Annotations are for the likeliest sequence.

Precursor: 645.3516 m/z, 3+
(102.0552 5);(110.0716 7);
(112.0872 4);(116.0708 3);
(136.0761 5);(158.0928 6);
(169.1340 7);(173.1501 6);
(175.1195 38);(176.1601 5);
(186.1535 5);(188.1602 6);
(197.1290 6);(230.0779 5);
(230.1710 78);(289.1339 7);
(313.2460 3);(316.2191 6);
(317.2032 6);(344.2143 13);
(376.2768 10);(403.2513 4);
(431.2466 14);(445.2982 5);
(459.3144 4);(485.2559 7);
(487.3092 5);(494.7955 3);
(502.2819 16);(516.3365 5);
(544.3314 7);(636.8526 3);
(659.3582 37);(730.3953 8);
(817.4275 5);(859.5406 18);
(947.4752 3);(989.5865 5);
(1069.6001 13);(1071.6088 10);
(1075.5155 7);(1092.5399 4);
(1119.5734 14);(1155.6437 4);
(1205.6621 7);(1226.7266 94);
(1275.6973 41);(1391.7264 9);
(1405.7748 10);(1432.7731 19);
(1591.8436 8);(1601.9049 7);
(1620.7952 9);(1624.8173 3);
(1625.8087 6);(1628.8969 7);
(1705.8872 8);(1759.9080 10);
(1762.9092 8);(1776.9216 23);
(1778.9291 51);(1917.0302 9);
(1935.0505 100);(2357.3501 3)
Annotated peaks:
* 102.06 = Imm-E
* 112.09 = Imm-R-NH3
* 158.09 = y1-NH3
* 175.12 = y1
* 230.17 = cleaved tag
* 289.13 = y2-NH3
* 316.22 = a1
* 344.21 = b1
* 403.25 = a2
* 431.25 = b2
* 485.26 = y4-NH3
* 494.80 = y6++
* 502.28 = y4
* 516.34 = a3
* 544.33 = b3
* 659.36 = b4
* 730.40 = b5
* 817.43 = b6
* 859.54 = y5
* 1075.52 = b8
* 1275.70 = y9
* 1432.77 = b9
* 1628.90 = b11
Top candidate: [+229.1629]-NSIDASEEK[+229.1629]PVMR
Estimated confidence: secure, 99%
Modifications: a TMT 6/10/11-plex tag on the N-terminus and a TMT 6/10/11-plex tag on K9
Molecular formula: C76[13C]8H142N20[15N]2O27S
Monoisotopic mass: 1933.0345 Da
Precursor error: -0.8 ppm
Bonds covered: 11 of 12
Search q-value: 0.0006
Protein: Lymphoid-specific helicase (HELLS, Q9NRZ9)
Location: 114-126
Precursor neutral mass: 1933.033 Da
Residues whose order the peaks leave open: P10-V11

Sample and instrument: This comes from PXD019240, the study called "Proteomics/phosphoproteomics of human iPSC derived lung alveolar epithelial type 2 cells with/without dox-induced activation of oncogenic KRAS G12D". organism=Homo sapiens. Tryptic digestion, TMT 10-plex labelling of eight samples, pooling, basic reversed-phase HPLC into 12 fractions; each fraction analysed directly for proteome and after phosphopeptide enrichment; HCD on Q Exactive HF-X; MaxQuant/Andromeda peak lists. The sample: strain: iPSC line with NKX2-1 GFP and SFTPC tdTomato reporters; material: iPSC-derived alveolar epithelial type 2 cells; genotype: doxycycline-inducible KRAS G12D in AAVS1; extract: whole proteome; tmt mix: doxycycline vs vehicle. Proteins were subjected to digestion with trypsin. Source instrument: Q Exactive HF-X. Processing: isotope clusters collapsed and converted to charge 1; other peaks left as measured.